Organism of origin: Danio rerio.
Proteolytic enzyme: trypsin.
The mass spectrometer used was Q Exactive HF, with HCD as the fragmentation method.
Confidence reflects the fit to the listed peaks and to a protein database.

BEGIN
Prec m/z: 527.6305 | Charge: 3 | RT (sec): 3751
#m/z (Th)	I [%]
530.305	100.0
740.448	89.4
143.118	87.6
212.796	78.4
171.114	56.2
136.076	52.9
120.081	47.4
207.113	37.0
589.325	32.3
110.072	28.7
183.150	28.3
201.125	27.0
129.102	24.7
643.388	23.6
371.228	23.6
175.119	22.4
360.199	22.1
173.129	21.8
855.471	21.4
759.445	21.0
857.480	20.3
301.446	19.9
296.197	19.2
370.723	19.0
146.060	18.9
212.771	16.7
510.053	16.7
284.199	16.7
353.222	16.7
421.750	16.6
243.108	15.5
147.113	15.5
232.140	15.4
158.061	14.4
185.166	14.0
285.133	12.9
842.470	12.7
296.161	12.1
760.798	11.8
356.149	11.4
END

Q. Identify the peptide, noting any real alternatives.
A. AVISINQDPLGIQGR
Probability: 99%

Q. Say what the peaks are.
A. 175.12: y1; 232.14: y2; 360.20: y3; 530.31: y5; 643.39: y6; 740.45: y7; 370.72: y7++; 855.47: y8; 171.11: b2; 284.20: b3; 371.23: b4; 353.22: b4-H2O; 143.12: a2; 173.13: int(IS-CO); 201.13: int(IS); 243.11: int(NQ)

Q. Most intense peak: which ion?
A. The ion y5 accounts for m/z 530.305: the last 5 residues (GIQGR), charge 1+.